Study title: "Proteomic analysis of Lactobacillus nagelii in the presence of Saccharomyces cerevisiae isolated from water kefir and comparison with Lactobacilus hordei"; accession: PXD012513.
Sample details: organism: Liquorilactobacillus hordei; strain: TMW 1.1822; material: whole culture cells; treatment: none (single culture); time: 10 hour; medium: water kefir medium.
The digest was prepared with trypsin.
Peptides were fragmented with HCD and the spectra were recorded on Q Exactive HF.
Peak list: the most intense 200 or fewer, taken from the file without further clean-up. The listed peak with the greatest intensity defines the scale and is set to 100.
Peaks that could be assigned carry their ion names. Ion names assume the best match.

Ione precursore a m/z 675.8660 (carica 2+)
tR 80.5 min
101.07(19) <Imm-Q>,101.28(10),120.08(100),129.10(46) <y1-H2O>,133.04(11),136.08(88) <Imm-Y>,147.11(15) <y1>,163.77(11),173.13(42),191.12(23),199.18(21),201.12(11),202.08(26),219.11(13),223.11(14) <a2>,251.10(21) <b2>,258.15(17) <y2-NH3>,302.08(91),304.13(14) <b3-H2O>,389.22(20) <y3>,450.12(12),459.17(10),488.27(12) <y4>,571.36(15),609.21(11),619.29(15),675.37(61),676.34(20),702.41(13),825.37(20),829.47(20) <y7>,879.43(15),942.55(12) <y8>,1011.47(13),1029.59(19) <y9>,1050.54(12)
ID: YSASIDLLVNQK [99%]
PTMs: none; Calculated mass: 1349.7191 Da; Cleavages seen: 7 of 11; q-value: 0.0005; Species: Liquorilactobacillus hordei; Order not shown by the fragments: Y1-S2, D6-L8, N10-Q11